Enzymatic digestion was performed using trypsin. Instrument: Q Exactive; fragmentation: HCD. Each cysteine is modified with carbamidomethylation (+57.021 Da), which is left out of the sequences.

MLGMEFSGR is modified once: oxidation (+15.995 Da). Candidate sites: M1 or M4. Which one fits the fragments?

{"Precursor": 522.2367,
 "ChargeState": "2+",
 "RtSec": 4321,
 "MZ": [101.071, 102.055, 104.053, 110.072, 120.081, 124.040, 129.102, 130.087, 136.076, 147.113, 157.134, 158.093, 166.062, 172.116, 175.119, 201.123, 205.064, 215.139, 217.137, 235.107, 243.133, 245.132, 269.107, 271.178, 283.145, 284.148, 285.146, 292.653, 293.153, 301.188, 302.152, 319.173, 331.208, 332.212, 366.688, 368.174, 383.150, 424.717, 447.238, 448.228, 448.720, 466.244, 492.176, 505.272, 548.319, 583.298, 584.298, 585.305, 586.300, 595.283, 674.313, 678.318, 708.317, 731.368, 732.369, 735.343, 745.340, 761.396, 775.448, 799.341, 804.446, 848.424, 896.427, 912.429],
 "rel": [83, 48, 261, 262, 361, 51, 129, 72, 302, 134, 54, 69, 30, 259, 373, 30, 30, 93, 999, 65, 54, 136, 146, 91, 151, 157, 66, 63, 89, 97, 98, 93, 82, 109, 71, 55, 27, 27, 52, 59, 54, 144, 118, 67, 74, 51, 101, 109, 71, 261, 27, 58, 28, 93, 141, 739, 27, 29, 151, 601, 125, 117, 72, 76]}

Judged by b2 at 245.132, b3 at 302.152 and y7 at 799.341, the fit is to M4 and not to M1. M4 bears the modification, and the peptide is MLGM[+15.9949]EFSGR.

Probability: 0.99
Fragment annotation:
y1 175.119
y3 319.173
y4 466.244
y5 595.283
y7 799.341
y8 912.429
b2 245.132
b3 302.152
y1-NH3 158.093
y4-H2O 448.228
y6-CH4SO 678.318
y7-CH4SO 735.343
y8-CH4SO 848.424
b3-H2O 284.148
a2 217.137
GM[+15.9949] internal 205.064
FS internal 235.107
immonium E 102.055
immonium M 104.053
immonium F 120.081